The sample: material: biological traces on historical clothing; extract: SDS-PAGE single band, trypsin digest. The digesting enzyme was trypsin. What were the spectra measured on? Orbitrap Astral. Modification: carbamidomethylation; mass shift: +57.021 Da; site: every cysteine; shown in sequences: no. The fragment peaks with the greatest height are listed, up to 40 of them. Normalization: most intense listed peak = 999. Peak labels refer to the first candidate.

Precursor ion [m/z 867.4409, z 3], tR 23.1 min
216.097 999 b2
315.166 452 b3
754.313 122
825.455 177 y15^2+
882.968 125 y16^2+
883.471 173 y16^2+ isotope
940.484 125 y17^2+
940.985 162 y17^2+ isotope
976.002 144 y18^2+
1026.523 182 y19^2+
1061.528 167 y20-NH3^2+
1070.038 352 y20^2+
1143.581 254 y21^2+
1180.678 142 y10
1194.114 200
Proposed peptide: SQVFSTADDNQGAVTIHVLQGERK
Estimated confidence: 0.90
Elemental formula: C110H178N34O39 | Calculated monoisotopic mass: 2599.2990 Da | Precursor mass error: +0.7 ppm | Bonds covered: 9 of 23 | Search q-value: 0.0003 | Residues the ladder does not order: S1-Q2, N10-V14, T15-K24